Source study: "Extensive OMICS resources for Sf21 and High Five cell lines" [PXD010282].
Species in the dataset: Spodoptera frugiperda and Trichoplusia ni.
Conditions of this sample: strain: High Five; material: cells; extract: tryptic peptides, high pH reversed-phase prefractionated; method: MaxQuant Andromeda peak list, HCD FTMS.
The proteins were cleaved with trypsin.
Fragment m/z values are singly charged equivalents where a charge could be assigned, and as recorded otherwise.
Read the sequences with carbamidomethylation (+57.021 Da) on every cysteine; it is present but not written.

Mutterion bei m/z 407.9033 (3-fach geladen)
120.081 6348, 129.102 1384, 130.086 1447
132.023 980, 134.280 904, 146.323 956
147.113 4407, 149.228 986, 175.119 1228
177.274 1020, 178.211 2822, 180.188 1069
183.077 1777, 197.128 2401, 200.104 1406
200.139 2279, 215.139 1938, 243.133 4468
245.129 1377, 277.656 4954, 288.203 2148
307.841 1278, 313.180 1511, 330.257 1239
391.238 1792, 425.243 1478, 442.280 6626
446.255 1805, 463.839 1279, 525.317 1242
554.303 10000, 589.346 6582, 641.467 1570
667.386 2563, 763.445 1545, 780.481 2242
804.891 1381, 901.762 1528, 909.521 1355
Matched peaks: 175.12: y1 | 288.20: y2 | 554.30: y4 | 277.66: y4(2+) | 667.39: y5 | 780.48: y6 | 909.52: y7 | 200.10: b2 | 763.45: y6-17 | 446.26: y7-18(2+) | 183.08: b2-17
Peptide call: AQLELLHELR - very strong, 99%
Formula: C54H92N16O16; Monoisotopic mass: 1220.6877 Da; Precursor error: +0.3 ppm; Explained intensity: 33%; Bonds covered: 7 of 9; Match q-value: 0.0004; Precursor neutral mass: 1220.688 Da; Order taken from the database: A1-Q2, H7-E8